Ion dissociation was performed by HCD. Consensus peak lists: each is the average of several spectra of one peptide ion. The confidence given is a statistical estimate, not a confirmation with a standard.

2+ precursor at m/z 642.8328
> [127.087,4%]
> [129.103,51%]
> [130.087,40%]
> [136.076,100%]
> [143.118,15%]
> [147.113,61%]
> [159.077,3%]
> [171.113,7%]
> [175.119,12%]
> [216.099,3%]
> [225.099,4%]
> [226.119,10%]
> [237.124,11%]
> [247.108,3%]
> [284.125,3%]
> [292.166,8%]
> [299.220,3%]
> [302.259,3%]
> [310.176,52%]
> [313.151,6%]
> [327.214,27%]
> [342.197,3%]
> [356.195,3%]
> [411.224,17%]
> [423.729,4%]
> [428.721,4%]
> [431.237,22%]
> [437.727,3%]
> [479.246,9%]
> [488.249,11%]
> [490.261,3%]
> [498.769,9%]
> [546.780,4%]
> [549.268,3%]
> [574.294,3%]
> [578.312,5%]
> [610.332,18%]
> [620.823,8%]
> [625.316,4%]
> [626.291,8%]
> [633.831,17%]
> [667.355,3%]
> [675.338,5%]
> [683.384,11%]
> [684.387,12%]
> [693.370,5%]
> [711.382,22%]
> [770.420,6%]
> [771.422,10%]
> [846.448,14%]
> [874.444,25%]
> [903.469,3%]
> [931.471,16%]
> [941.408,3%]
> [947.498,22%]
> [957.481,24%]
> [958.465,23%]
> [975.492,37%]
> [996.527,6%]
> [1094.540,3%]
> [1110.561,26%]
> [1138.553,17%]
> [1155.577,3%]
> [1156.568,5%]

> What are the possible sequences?
AVRPGETYTYK
Estimated confidence: 99%

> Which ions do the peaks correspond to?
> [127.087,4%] unknown
> [129.103,51%] y1-H2O
> [130.087,40%] y1-NH3
> [136.076,100%] imm. Y
> [143.118,15%] a2
> [147.113,61%] y1
> [159.077,3%] unknown
> [171.113,7%] b2
> [175.119,12%] unknown
> [216.099,3%] unknown
> [225.099,4%] unknown
> [226.119,10%] unknown
> [237.124,11%] unknown
> [247.108,3%] unknown
> [284.125,3%] internal-PGE
> [292.166,8%] y2-H2O
> [299.220,3%] a3
> [302.259,3%] unknown
> [310.176,52%] y2
> [313.151,6%] unknown
> [327.214,27%] b3
> [342.197,3%] unknown
> [356.195,3%] b7 2+
> [411.224,17%] y3
> [423.729,4%] unknown
> [428.721,4%] b8-H2O 2+
> [431.237,22%] unknown
> [437.727,3%] b8 2+
> [479.246,9%] b9-H2O 2+
> [488.249,11%] b9 2+
> [490.261,3%] unknown
> [498.769,9%] unknown
> [546.780,4%] unknown
> [549.268,3%] y9-NH3 2+
> [574.294,3%] y4
> [578.312,5%] unknown
> [610.332,18%] b6
> [620.823,8%] unknown
> [625.316,4%] unknown
> [626.291,8%] unknown
> [633.831,17%] prec-H2O 2+
> [667.355,3%] unknown
> [675.338,5%] y5
> [683.384,11%] a7
> [684.387,12%] unknown
> [693.370,5%] b7-H2O
> [711.382,22%] b7
> [770.420,6%] unknown
> [771.422,10%] unknown
> [846.448,14%] a8
> [874.444,25%] b8
> [903.469,3%] unknown
> [931.471,16%] unknown
> [941.408,3%] unknown
> [947.498,22%] a9
> [957.481,24%] b9-H2O
> [958.465,23%] y8
> [975.492,37%] b9
> [996.527,6%] unknown
> [1094.540,3%] unknown
> [1110.561,26%] a10
> [1138.553,17%] b10
> [1155.577,3%] unknown
> [1156.568,5%] unknown

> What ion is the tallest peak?
m/z 136.076 is assigned as imm. Y, that is, the immonium ion of tyrosine.